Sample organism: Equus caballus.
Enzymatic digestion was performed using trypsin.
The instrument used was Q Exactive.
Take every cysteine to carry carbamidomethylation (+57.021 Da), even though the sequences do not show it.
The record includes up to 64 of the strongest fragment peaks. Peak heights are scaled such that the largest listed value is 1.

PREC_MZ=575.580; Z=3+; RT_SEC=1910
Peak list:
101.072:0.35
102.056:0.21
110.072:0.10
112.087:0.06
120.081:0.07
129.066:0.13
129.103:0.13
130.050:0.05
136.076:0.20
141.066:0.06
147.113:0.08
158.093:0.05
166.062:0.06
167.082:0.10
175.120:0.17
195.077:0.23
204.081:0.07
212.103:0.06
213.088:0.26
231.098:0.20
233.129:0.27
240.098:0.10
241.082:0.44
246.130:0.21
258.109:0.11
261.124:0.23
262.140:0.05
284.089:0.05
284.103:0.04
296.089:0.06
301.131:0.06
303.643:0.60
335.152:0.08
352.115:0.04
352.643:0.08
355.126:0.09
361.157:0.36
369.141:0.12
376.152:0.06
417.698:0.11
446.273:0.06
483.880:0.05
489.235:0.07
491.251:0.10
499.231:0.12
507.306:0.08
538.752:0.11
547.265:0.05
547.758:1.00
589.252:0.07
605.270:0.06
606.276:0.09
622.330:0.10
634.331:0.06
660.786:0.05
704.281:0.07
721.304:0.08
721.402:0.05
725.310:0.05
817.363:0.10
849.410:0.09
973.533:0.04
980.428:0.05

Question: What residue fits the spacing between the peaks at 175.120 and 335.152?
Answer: The spacing comes out at 160.032. That corresponds to cysteine (C) with carbamidomethylation, residue mass 160.031.

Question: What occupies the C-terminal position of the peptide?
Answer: The residue is arginine (R).

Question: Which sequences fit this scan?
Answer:
- EEQEDPYLN(deam)DRCR: almost certain

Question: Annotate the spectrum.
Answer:
| m/z | ion |
|---|---|
| 547.758 | y8++ |
| 303.643 | y4++ |
| 241.082 | b2-H2O |
| 361.157 | y5++ |
| 101.072 | imm. Q |
| 233.129 | int(PY-CO) |
| 213.088 | int(DP) |
| 261.124 | int(PY) |
| 102.056 | a1 |
| 246.130 | y3++ |
| 136.076 | imm. Y |
| 231.098 | a2 |
| 175.120 | y1 |
| 499.231 | y7++ |
| 369.141 | b3-H2O |
| 258.109 | int(EQ) |
| 417.698 | y6++ |
| 538.752 | y8-H2O++ |
| 240.098 | int(EQ-H2O) |
| 491.251 | y3 |
| 817.363 | y6-NH3 |
| 606.276 | y4 |
| 352.643 | y5-NH3++ |
| 335.152 | y2 |
| 721.304 | y5 |
| 489.235 | int(DPYL) |
| 704.281 | y5-NH3 |
| 589.252 | y4-NH3 |
| 112.087 | imm. R-NH3 |
| 376.152 | int(DPY) |
| 605.270 | y9++ |
| 660.786 | y10-H2O++ |
| 980.428 | y7-NH3 |
| 725.310 | y11-NH3++ |
| 158.093 | y1-NH3 |

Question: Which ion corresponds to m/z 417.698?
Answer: You are looking at y6++ at m/z 417.698, which corresponds to the last 6 residues (LNDRCR), charge 2+.

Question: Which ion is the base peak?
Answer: That's y8++ at m/z 547.758, in other words the last 8 residues (PYLNDRCR), charge 2+.